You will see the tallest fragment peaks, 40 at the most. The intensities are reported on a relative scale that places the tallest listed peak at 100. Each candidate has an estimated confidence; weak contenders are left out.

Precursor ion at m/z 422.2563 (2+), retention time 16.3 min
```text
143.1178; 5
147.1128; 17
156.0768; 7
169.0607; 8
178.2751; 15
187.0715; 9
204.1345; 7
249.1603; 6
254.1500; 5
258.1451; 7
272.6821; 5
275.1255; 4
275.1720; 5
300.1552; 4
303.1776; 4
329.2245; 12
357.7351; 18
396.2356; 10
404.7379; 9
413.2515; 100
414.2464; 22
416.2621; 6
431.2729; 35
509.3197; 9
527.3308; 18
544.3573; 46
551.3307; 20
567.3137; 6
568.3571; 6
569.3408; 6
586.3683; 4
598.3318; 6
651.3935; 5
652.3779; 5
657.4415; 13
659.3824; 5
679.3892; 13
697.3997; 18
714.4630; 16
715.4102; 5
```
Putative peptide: EGLLRQK
Posterior probability: 99%
Formula: C36H66N12O11; Cleavages seen: 6 of 6; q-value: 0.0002; Observed mass: 842.498 Da
Peak labels:
147.1128,y1+
169.0607,b2-H2O+
187.0715,b2+
258.1451,y2-NH3+
272.6821,y4++
275.1720,y2+
300.1552,b3+
329.2245,y5++
357.7351,y6++
413.2515,precursor-H2O++
414.2464,y3-NH3+
431.2729,y3+
527.3308,y4-NH3+
544.3573,y4+
551.3307,b5-H2O+
569.3408,b5+
657.4415,y5+
679.3892,b6-H2O+
697.3997,b6+
714.4630,y6+

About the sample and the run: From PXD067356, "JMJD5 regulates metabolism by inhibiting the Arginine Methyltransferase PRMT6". The study's record names Homo sapiens and Mus musculus. The sample: genotype: JMJD5 wild type. The protein sample was treated with trypsin for digestion. The instrument in this experiment was Orbitrap Fusion Lumos; ions were fragmented by HCD.